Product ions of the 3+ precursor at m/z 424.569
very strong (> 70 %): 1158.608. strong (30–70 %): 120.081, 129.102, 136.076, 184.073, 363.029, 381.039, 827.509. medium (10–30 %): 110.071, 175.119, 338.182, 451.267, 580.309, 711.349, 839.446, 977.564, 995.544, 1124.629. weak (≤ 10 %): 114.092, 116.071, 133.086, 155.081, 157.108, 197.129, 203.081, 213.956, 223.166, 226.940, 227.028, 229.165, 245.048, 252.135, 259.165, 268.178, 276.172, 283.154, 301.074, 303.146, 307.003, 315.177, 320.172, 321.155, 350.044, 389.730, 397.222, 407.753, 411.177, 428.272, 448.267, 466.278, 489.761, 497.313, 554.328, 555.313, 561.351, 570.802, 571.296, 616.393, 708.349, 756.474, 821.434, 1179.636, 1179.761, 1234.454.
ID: LYRKMEIYR
ID confidence: very strong
Alternatives: none
PTMs: none
Chemical formula: C58H94N16O14S
Cleavages seen: 8 of 8
Observed mass: 1270.685 Da
Residues the ladder does not order: none
Peak annotations: 175.119: y(1) +R | 338.182: y(2) +Y | 451.267: y(3) +I | 580.309: y(4) +E | 711.349: y(5) +M | 839.446: y(6) +K | 995.544: y(7) +R | 1158.608: y(8) +Y | 561.351: b(4) | 821.434: b(6) +ME | 157.108: y(1)-H2O | 320.172: y(2)-H2O | 321.155: y(2)-NH3 | 489.761: y(7)-NH3++ | 570.802: y(8)-H2O++ | 571.296: y(8)-NH3++ | 448.267: int. YRK | 136.076: imm(Y)

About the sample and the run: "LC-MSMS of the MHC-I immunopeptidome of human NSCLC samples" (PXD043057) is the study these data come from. The sample comes from Homo sapiens. Sample details: material: lung tumor tissue; clinical group: non-small cell lung carcinoma; extract: MHC class I immunoprecipitation (W6/32), eluted peptides. A protease was not used on the sample before the peptides were measured. The mass spectrometer was orbitrap.